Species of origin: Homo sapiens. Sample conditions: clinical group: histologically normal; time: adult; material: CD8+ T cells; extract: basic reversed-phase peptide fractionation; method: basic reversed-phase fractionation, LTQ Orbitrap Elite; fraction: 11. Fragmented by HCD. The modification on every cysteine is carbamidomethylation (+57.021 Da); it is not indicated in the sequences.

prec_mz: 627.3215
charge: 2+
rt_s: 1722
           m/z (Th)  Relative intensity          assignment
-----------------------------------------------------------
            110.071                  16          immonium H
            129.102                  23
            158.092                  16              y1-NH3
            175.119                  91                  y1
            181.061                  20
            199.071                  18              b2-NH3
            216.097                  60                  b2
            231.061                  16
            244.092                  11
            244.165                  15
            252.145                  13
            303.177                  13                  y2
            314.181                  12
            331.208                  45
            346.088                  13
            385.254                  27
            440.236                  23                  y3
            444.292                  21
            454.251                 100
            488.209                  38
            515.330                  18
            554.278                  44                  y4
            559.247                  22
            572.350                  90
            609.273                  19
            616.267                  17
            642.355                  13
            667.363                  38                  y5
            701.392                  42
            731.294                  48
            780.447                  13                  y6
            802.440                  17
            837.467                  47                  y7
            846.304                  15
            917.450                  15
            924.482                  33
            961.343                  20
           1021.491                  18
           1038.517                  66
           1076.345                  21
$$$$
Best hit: SQNSGLINHQR
Estimated confidence: 0.99
Next best: none found
Mods: none; Share of listed intensity explained: 31%; Backbone bonds with an ion: 8 of 10; Taxon: Homo sapiens